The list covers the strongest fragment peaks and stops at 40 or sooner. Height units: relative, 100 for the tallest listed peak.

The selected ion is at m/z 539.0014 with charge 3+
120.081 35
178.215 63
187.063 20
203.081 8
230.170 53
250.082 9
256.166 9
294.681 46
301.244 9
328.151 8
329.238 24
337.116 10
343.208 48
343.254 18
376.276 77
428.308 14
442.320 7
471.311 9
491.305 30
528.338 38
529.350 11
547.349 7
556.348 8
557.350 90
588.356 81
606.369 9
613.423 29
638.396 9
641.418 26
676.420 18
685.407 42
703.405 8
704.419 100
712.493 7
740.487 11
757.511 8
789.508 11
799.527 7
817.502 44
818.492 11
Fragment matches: 376.276 (y1), 491.305 (y2), 588.356 (y3), 294.681 (y3++), 685.407 (y4), 343.208 (y4++), 329.238 (b1), 428.308 (b2), 557.350 (b3), 704.419 (b4), 817.502 (b5), 301.244 (a1), 529.350 (a3), 676.420 (a4), 789.508 (a5), 120.081 (imm(F)), 230.170 (cleaved tag)
Sequences that fit:
  [TMT6plex]-VVEFLLPPDK[TMT6plex] [0.99]
Mods: a TMT 6/10/11-plex tag on the N-terminus and a TMT 6/10/11-plex tag on K10 | Share of listed intensity explained: 68% | Protein match: Perilipin-1 (Plin1, Q8CGN5) | Protein positions: 187-196 | Measured neutral mass: 1613.982 Da | Residues the ladder does not order: none

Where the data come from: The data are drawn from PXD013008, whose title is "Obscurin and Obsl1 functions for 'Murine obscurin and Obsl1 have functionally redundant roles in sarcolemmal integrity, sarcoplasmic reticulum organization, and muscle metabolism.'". The sample originates from Mus musculus. Sample details: run type: fraction series; material: soleus muscle. The peptides result from digestion with trypsin. Fragmentation: HCD; instrument: LTQ Orbitrap Elite.